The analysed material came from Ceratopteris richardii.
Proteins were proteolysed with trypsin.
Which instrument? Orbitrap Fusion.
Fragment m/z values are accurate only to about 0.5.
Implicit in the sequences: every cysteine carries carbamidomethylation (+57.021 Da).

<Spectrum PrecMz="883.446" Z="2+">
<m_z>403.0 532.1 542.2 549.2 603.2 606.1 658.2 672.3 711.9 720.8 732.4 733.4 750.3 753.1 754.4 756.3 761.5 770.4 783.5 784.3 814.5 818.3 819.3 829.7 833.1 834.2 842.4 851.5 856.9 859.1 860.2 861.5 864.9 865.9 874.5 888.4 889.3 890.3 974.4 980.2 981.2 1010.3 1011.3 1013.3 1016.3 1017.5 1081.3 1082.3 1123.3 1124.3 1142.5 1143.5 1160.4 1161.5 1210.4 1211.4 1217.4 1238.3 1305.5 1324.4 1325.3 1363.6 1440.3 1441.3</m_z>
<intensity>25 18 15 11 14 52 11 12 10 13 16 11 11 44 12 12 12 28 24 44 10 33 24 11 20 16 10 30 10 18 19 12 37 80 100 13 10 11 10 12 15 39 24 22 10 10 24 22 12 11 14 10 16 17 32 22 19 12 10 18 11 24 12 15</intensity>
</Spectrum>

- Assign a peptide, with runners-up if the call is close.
  #1 LLVSDDLQEFGNM[Oxidation]LR	0.99

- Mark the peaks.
  532.1 y4-NH3 | 549.2 y4 | 606.1 y5 | 720.8 y12^2 | 753.1 y6 | 756.3 b7 | 770.4 y13^2 | 874.5 p-H2O^2 | 1010.3 y8 | 1011.3 y8 M+1 | 1013.3 b9 | 1123.3 y9 | 1124.3 y9 M+1 | 1142.5 b10-H2O | 1143.5 b10-H2O M+1 | 1160.4 b10 | 1217.4 b11 | 1238.3 y10